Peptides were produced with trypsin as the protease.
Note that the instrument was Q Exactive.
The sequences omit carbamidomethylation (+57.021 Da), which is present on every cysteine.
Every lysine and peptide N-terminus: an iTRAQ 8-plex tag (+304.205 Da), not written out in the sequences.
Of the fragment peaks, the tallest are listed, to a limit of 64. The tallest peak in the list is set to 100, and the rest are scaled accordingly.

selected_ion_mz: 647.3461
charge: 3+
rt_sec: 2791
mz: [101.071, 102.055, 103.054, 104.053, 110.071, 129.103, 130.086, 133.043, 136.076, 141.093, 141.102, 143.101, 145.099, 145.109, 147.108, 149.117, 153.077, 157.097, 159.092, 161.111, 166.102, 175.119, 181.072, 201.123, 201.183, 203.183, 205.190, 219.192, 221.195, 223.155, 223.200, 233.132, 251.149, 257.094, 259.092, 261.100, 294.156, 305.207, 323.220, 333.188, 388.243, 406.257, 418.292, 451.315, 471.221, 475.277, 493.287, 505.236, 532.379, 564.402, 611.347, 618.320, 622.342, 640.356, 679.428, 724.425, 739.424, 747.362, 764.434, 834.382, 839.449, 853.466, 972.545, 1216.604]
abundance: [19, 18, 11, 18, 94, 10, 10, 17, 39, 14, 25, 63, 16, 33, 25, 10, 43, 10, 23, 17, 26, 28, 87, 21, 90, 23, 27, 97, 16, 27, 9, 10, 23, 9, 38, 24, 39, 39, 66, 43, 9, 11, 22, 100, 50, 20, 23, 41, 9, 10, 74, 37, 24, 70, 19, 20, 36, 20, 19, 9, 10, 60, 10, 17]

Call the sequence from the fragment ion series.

The precursor, m/z 647.3461 with charge state 3+, has neutral mass 1939.016 Da.

Reading from the C-terminal end, the y series starts at water plus a proton (19.018):
y1 451.315: +432.297 = K(+304.21)
y2 611.347: +160.032 = C(+57.02)
y3 724.425: +113.078 = L/I
y4 839.449: +115.024 = D
How far from the last y ion to MH+? 1100.57 = an unassigned stretch

Series: b; read from: N-terminus; start: a proton (1.007):
b1 406.257: +405.250 = T with the terminal +304.21
b2 493.287: +87.030 = S
b3 640.356: +147.069 = F
b4 739.424: +99.068 = V
b5 853.466: +114.042 = N
b 1216.604: +363.138 = an unassigned stretch
MH+ less water exceeds the last b ion by 705.41, corresponding to an unassigned stretch

Between the cleavages of b 853.466 and y 839.449, by the precursor mass: 248.12 = a gap (could be F + T, in either order)

That gives TSFVN[248.12 Da]DLCK; these steps do not settle the rest. Each L may be isoleucine.

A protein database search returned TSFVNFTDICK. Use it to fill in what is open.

The gap of 248.12 is FT, calculated 248.116.
The whole peptide comes to 1939.033 Da, against 1939.016 measured.

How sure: good, 90%
What each peak is:
- y1, 451.32
- y2, 611.35
- y3, 724.43
- y4, 839.45
- b1, 406.26
- b2, 493.29
- b3, 640.36
- b4, 739.42
- b5, 853.47
- b8, 1216.60
- b2-H2O, 475.28
- b3-H2O, 622.34
- imm(C(cam)), 133.04
- intact tag, 305.21